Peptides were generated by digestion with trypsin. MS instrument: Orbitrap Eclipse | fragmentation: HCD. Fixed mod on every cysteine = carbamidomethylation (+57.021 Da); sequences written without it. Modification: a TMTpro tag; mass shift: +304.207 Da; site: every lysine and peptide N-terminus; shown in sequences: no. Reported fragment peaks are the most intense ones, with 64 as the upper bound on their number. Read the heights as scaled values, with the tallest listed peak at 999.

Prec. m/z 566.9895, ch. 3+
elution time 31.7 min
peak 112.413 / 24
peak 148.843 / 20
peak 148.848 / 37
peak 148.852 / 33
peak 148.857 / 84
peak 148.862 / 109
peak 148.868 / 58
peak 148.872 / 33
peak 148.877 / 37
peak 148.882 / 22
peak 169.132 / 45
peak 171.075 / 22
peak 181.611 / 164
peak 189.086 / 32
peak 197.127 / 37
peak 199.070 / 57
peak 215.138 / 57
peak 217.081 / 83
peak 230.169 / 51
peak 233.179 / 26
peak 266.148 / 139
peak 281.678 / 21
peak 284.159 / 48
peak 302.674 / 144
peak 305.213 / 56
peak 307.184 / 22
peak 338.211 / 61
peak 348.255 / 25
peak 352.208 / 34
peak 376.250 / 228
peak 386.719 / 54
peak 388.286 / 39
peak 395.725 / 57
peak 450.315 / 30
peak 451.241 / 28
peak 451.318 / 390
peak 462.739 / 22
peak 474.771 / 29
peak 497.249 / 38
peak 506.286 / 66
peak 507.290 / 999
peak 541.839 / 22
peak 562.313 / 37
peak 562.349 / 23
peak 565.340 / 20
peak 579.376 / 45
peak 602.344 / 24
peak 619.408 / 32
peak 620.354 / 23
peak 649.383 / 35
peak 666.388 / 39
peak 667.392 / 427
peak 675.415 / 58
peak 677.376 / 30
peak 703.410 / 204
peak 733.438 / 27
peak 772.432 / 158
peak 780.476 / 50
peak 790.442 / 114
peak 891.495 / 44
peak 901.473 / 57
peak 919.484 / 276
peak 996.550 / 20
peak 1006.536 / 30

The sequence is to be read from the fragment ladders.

The neutral mass of the precursor (m/z 566.9895, 3+) is 1697.947 Da.

The y ladder begins at 19.018 (water plus a proton) and is read from the C-terminus:
y1 451.318: +432.300 = K(+304.21)
y3 667.392: +216.074 = a gap that could be D + T, or E + S
y4 780.476: +113.084 = L/I
y6 996.550: +216.074 = a gap that could be D + T, or E + S
Difference between MH+ and the last y ion: 702.40 = residues not identified by this step

b ladder (N-terminus first), start = proton (1.007):
b1 376.250: +375.243 = A with the terminal +304.21
b2 507.290: +131.040 = M
b4 703.410: +196.120 = a gap that could be P + V
b5 790.442: +87.032 = S
b6 919.484: +129.042 = E

Putting the steps together: AM<196.120>SEL<216.074>K. This is not a full sequence. Any L could be I.

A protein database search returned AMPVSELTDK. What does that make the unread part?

PV accounts for the 196.120 gap (calc. 196.121).
TD accounts for the 216.074 gap (calc. 216.075).
The peptide's calculated mass is 1697.952 Da.

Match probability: 99%
Identified fragments: b2 (507.290) | y3 (667.392) | y1 (451.318) | b6 (919.484) | b1 (376.250) | b4 (703.410) | b5-H2O (772.432) | internal PVS-H2O (266.148) | b5 (790.442) | internal SE (217.081) | a4 (675.415) | internal SE-H2O (199.070) | b6-H2O (901.473) | internal LT (215.138) | intact tag (305.213) | y4 (780.476) | internal PVS (284.159) | internal PV-CO (169.132) | a6 (891.495) | internal PV (197.127) | y3-H2O (649.383) | internal SE-CO (189.086) | a1 (348.255) | y6 (996.550)